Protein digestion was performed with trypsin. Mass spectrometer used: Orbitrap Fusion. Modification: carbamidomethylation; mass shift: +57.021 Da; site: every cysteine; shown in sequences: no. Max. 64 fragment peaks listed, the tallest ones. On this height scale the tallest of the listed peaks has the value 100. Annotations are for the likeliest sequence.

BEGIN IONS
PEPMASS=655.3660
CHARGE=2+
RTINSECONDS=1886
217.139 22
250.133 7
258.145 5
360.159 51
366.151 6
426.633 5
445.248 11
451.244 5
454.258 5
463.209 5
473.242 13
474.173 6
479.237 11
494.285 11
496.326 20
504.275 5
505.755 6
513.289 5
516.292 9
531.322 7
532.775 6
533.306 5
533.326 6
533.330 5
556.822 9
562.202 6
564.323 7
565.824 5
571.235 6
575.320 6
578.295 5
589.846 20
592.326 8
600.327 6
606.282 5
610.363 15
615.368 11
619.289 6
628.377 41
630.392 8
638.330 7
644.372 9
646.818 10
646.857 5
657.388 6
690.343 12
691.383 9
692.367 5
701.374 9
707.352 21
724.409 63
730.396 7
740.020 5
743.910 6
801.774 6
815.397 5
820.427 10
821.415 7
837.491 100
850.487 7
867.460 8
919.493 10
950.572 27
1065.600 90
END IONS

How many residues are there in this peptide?
Its length is 11 residues.

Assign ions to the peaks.
837.49 = y(7), 1065.60 = y(9), 724.41 = y(6), 360.16 = b(3), 950.57 = y(8), 217.14 = a(2), 496.33 = y(4), 589.85 = y(10)^2, 610.36 = y(5), 473.24 = b(4), 445.25 = a(4), 479.24 = int(LNNH), 532.78 = b(9)^2, 366.15 = int(NNH), 646.86 = prec-NH3^2, 533.31 = y(9)^2

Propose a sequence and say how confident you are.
{"MIDILNNHIVK": "99%"}